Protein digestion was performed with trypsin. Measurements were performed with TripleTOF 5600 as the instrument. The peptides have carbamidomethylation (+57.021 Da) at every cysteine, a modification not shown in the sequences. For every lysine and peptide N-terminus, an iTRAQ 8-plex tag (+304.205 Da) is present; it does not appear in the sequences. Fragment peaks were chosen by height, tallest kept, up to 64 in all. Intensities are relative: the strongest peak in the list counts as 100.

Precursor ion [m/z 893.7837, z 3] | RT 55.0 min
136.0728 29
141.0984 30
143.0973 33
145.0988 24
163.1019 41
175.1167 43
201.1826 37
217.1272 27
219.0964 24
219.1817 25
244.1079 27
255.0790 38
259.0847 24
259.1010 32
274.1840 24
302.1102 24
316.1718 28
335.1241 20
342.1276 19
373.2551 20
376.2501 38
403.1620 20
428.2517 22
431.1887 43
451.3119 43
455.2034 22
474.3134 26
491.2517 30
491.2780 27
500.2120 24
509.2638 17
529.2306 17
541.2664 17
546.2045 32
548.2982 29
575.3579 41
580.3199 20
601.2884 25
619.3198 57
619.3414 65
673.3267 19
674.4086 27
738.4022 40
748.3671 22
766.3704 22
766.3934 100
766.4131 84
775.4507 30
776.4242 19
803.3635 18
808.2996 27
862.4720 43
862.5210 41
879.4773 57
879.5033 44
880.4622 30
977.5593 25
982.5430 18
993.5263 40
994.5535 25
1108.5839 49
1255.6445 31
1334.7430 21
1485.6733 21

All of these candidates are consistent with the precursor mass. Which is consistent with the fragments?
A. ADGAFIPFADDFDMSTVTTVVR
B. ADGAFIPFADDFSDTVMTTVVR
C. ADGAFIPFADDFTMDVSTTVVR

ADGAFIPFADDFDMSTVTTVVR, option A. Matching the b and y ions to the spectrum gives 15 for A, 13 for B and 13 for C.

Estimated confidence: near certain
Ions assigned:
175.12 y1
274.18 y2
373.26 y3
376.25 b1
491.28 b2
548.30 b3
575.36 y5
619.32 y11-H2O++
619.34 b4
674.41 y6
766.41 b5
879.48 b6
993.53 y9
1108.58 y10
1255.64 y11
1485.67 y13